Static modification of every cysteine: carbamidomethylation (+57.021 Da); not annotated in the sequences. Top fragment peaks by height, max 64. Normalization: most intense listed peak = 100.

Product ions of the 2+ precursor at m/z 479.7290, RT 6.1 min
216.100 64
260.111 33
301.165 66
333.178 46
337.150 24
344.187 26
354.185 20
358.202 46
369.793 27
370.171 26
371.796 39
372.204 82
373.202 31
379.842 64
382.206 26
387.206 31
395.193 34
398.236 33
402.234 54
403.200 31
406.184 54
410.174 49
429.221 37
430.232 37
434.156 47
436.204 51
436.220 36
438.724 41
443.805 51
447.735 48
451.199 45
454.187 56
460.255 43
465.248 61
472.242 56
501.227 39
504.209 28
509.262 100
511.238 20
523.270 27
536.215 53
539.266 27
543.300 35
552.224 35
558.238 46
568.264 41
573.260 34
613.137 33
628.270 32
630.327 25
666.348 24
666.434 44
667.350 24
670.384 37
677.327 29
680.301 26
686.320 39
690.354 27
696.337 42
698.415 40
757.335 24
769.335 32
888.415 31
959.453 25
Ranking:
1) AGTGVHGM[+15.9949]GR, 60%
Measured neutral mass: 957.443 Da
Peak assignments:
436.204,y4
573.260,y5
523.270,b6

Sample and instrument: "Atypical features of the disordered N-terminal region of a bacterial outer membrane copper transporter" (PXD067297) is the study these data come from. Taxon: Caulobacter vibrioides NA1000. Recorded for this sample: strain: NA1000; medium: PYE. Protease used: trypsin. The experiment used timsTOF Pro as its mass spectrometer.